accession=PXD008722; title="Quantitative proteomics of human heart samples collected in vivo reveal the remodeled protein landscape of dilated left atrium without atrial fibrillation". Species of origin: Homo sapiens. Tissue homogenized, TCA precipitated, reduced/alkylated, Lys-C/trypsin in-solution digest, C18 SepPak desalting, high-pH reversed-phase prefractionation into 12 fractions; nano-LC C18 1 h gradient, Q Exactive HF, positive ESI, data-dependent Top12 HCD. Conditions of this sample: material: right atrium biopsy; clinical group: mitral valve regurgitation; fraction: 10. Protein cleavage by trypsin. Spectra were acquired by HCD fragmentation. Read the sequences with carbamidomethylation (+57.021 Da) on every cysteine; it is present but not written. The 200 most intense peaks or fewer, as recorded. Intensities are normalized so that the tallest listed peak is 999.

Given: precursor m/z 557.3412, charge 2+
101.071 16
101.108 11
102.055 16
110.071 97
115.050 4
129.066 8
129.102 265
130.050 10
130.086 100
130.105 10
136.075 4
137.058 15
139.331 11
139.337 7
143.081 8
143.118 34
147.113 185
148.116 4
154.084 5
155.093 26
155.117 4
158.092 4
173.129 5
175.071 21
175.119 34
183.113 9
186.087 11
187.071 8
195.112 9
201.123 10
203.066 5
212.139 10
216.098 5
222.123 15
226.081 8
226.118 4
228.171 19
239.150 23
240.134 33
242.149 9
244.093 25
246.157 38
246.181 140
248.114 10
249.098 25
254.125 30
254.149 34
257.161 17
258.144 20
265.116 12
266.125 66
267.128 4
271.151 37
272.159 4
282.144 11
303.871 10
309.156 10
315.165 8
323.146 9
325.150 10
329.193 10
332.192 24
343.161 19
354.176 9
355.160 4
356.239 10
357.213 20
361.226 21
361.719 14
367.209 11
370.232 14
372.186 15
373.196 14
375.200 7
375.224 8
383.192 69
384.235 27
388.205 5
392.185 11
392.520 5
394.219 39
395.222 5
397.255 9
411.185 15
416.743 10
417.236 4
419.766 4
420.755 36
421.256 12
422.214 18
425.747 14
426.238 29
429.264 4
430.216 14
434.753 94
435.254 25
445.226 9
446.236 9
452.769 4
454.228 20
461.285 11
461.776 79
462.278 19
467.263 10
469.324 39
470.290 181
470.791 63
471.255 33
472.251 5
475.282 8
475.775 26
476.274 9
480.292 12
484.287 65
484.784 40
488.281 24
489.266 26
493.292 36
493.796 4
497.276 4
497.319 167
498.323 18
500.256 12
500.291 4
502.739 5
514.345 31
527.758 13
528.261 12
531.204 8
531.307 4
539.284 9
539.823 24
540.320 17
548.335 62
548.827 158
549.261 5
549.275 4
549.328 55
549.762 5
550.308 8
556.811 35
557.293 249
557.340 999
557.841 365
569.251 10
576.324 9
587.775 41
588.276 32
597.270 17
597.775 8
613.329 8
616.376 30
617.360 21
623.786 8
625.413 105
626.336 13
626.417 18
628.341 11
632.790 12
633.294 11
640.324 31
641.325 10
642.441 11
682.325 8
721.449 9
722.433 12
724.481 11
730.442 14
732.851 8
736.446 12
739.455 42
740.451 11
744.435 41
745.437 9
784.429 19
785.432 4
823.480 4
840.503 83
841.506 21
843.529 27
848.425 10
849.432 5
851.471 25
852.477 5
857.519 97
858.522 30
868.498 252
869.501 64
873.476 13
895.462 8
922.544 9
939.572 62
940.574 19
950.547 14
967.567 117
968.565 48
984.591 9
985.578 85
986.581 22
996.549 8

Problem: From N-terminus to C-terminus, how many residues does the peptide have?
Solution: It has 9 residues.

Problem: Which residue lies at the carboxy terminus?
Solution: Lysine, written K.

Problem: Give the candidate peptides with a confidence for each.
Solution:
1. NRIIKNEVK - firm

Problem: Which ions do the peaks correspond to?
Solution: 101.108 = immonium K; 102.055 = immonium E; 129.102 = y1-H2O; 130.086 = y1-NH3; 130.105 = y1-H2O isotope; 147.113 = y1; 148.116 = y1 isotope; 216.098 = internal-NE-CO; 226.081 = internal-NE-H2O; 228.171 = y2-H2O; 244.093 = internal-NE; 246.181 = y2; 254.125 = b2-NH3; 271.151 = b2; 325.150 = internal-NEV-H2O; 343.161 = internal-NEV; 354.176 = internal-KNE-H2O; 356.239 = a3; 357.213 = y3-H2O; 361.226 = b6-H2O++; 361.719 = b6-NH3++; 367.209 = b3-NH3; 370.232 = b6++; 372.186 = internal-KNE; 375.224 = y3; 384.235 = b3; 425.747 = b7-H2O++; 426.238 = b7-NH3++; 434.753 = b7++; 435.254 = b7++ isotope; 469.324 = a4; 471.255 = y4-H2O; 475.282 = b8-H2O++; 475.775 = b8-NH3++; 476.274 = b8-NH3++ isotope; 480.292 = b4-NH3; 484.287 = b8++; 489.266 = y4; 497.319 = b4; 498.323 = b4 isotope; 548.335 = parent-H2O++; 548.827 = parent-NH3++; 549.328 = parent-NH3++ isotope; 557.340 = parent++; 557.841 = parent++ isotope; 617.360 = y5; 625.413 = b5; 626.417 = b5 isotope; 721.449 = b6-H2O; 722.433 = b6-NH3; 730.442 = y6; 739.455 = b6; 840.503 = a7; 841.506 = a7 isotope; 843.529 = y7; 851.471 = b7-NH3; 852.477 = b7-NH3 isotope; 868.498 = b7; 869.501 = b7 isotope; 939.572 = a8; 940.574 = a8 isotope; 950.547 = b8-NH3; 967.567 = b8; 968.565 = b8 isotope

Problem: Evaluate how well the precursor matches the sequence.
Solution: Computed m/z 557.3406, giving +1.1 ppm error.

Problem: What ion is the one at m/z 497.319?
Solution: The peak at m/z 497.319 is the ion b4, which here means the first 4 residues (NRII), charge 1+.

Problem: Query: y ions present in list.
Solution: y1, y2, y3, y4, y5, y6 and y7.

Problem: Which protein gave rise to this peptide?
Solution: Large ribosomal subunit protein eL14 (RPL14, P50914), residues 120 to 128.